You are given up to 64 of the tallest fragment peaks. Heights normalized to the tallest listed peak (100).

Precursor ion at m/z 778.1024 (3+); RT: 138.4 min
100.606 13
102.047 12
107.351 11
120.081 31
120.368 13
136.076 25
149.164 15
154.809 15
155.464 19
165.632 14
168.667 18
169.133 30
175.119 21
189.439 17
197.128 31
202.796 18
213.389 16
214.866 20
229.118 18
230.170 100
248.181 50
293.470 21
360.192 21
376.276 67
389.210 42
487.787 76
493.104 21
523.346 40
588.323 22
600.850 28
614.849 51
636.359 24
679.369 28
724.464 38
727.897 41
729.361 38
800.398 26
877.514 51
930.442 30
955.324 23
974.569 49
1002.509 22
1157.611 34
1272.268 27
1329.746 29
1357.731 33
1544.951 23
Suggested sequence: (tmt)-EFRDPLLQEPPAWFK(tmt) via the M+1 peak
Confidence: 90%
Not ruled out: none
PTMs: a TMT 6/10/11-plex tag on the N-terminus and a TMT 6/10/11-plex tag on K15
Theoretical neutral mass: 2330.2829 Da
Matched intensity: 45%
Cleavages seen: 6 of 14
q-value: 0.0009
Neutral mass: 2331.285 Da (M+1 peak)
Marked peaks:
mz,ion
376.276,y1 +K(tmt)
523.346,y2 +F
877.514,y5 +PAW
974.569,y6 +P
487.787,y6(2+)
389.210,b4(2+)
614.849,b8(2+)
1357.731,b9 +E
679.369,b9(2+)
727.897,b10(2+) +P
1329.746,a9
120.081,F immonium
230.170,whole tag

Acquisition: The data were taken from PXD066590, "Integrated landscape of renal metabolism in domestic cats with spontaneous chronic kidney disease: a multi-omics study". The sample analysed here came from Felis catus. Sample conditions: material: kidney medulla. The proteins were cleaved with trypsin. Measurements were performed with Orbitrap Fusion Lumos as the instrument.